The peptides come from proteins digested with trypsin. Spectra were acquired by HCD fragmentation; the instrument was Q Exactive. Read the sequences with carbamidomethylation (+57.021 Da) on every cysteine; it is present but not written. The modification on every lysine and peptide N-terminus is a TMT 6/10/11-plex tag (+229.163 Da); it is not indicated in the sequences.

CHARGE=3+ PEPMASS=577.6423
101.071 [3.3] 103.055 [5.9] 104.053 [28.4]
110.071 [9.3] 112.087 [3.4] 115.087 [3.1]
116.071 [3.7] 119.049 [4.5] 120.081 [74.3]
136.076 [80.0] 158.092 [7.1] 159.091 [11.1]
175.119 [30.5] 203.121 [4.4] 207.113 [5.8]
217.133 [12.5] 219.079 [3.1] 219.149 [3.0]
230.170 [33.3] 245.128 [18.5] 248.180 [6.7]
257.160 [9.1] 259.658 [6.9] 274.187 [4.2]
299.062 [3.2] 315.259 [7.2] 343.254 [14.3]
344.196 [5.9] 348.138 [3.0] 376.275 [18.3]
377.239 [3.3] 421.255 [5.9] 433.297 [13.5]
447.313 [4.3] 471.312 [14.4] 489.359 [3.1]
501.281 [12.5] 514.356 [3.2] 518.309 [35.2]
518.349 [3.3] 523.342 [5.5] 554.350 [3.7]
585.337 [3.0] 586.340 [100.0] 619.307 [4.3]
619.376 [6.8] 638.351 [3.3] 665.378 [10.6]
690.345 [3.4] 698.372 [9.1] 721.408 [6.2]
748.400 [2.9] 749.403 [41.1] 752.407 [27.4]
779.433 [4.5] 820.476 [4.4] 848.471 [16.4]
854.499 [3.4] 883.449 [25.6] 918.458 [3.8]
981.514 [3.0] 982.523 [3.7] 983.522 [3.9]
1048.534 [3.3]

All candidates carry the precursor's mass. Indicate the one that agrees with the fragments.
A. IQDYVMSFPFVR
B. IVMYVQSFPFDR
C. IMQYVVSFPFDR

Final answer: A, IQDYVMSFPFVR.

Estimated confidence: 99%
Ions assigned: 101.071 imm(Q) | 104.053 imm(M) | 112.087 imm(R-NH3) | 120.081 imm(F) | 136.076 imm(Y) | 158.092 y1-NH3 | 175.119 y1 | 217.133 int FP-CO | 219.079 int MS | 230.170 whole tag | 245.128 int FP | 257.160 y2-NH3 | 259.658 y4++ | 274.187 y2 | 315.259 a1 | 343.254 b1 | 344.196 int PFV | 421.255 y3 | 471.312 b2 | 501.281 y4-NH3 | 518.309 y4 | 586.340 b3 | 665.378 y5 | 721.408 a4 | 749.403 b4 | 752.407 y6 | 820.476 a5 | 848.471 b5 | 883.449 y7 | 982.523 y8 | 983.522 y8 13C | 1048.534 b7-H2O